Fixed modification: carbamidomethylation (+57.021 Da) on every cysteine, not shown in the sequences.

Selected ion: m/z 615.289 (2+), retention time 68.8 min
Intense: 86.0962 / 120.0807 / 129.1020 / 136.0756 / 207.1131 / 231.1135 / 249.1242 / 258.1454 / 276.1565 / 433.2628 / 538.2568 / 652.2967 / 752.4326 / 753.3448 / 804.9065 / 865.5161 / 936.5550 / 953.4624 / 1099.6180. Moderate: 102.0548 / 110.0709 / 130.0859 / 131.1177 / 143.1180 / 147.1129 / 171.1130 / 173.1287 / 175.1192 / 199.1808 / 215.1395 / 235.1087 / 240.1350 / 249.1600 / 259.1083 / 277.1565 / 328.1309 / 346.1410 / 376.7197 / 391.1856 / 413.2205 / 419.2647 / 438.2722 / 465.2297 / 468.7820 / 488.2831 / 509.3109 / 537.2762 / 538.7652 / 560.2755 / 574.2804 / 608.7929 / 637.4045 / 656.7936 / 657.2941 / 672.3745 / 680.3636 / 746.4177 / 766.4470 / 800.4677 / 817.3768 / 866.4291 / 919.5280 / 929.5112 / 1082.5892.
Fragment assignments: 147.1129 (y(1) +K), 276.1565 (y(2) +E), 391.1856 (y(3) +D), 538.2568 (y(4) +F), 652.2967 (y(5) +N), 753.3448 (y(6) +T), 866.4291 (y(7) +L), 953.4624 (y(8) +S), 129.1020 (y(1)-H2O), 130.0859 (y(1)-NH3), 258.1454 (y(2)-H2O), 259.1083 (b(2)-H2O), 346.1410 (b(3)-H2O), 560.2755 (b(5)-H2O), 102.0548 (a(1)), 249.1242 (a(2)), 86.0962 (imm. L/I), 120.0807 (imm. F)
Rank 1: EFSLTNFDEK
Reliability: 99%
Other contenders: none in contention
Elemental formula: C55H80N12O20; Calculated monoisotopic mass: 1228.5612 Da; Explained intensity: 38%; Bonds covered: 8 of 9; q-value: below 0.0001; From protein: Protein NEOXANTHIN-DEFICIENT 1 (KIW84_010045, A0A9D5BB09); Protein positions: 256-265; Species: Pisum sativum; Measured neutral mass: 1228.563 Da

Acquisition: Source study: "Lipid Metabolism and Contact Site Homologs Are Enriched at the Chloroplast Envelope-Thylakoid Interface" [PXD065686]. The sample is from Lathyrus oleraceus. Sample conditions: material: chloroplast membrane fraction; extract: sucrose gradient membrane fraction, in-gel tryptic digest. Cleaved with trypsin. Mass spectrometer used: Orbitrap Eclipse.